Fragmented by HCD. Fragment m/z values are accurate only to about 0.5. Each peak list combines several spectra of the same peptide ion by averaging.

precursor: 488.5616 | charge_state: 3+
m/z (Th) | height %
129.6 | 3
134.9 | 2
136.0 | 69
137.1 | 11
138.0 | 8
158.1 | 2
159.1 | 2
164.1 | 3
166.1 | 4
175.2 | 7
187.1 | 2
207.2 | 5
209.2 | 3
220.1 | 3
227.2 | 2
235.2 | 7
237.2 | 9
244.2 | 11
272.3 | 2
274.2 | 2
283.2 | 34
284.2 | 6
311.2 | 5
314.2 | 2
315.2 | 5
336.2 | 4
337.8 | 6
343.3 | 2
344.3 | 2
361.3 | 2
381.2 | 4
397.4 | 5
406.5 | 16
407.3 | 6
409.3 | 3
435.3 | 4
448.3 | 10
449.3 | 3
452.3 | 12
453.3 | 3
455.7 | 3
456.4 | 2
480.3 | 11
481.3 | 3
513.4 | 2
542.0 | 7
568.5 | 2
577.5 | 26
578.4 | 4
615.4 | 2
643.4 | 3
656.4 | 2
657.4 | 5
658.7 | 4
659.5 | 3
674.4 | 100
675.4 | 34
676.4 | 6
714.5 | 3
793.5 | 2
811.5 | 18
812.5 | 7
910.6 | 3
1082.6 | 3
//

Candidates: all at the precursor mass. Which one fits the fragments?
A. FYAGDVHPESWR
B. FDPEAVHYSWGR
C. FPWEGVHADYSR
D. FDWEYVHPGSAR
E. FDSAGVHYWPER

FYAGDVHPESWR, labeled A. Totals of matched b and y ions: 15 for A, 6 for B, 3 for C, 5 for D and 4 for E.

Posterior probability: 0.99
Identified fragments: 175.2 (y1) | 361.3 (y2) | 448.3 (y3) | 674.4 (y5) | 337.8 (y5++) | 811.5 (y6) | 406.5 (y6++) | 910.6 (y7) | 455.7 (y7++) | 513.4 (y8++) | 1082.6 (y9) | 542.0 (y9++) | 577.5 (y10++) | 311.2 (b2) | 656.4 (y5-H2O) | 657.4 (y5-NH3) | 435.3 (b8-H2O++) | 283.2 (a2) | 136.0 (Y immonium) | 159.1 (W immonium) | 449.3 (y3 M+1) | 675.4 (y5 M+1) | 812.5 (y6 M+1)